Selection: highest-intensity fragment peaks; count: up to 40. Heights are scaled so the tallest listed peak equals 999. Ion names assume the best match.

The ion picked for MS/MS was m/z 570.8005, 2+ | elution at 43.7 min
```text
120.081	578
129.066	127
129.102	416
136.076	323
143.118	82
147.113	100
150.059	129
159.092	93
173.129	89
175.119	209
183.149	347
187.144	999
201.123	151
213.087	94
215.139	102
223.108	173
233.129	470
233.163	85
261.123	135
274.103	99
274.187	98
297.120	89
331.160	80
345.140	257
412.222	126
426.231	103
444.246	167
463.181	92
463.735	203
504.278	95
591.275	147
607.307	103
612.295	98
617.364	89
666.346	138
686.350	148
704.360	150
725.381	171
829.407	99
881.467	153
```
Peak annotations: y2 +FG (223.11), y6 (666.35), y7 +Y (829.41), y8^2+ +P (463.74), b2 +TI (215.14), a2 (187.14), int. SDK (331.16), int. SDKL (444.25), int. PYSD (463.18), int. DKLF (504.28), int. PYSDK (591.28), int. PYSDKL (704.36), immonium F (120.08), immonium Y (136.08)
Top candidate: TIPYSDKLFG
Match probability: 75%
Not ruled out: something unlisted 25%
Neutral mass: 1139.586 Da

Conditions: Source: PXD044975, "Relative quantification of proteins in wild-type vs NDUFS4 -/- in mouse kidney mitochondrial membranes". Material from Mus musculus was analysed. Sample details: material: kidney mitochondrial membranes; genotype: wild type; health: healthy; time: age 4-5 weeks. Cleavage enzyme: trypsin. Instrument and fragmentation method: Q Exactive HF, HCD.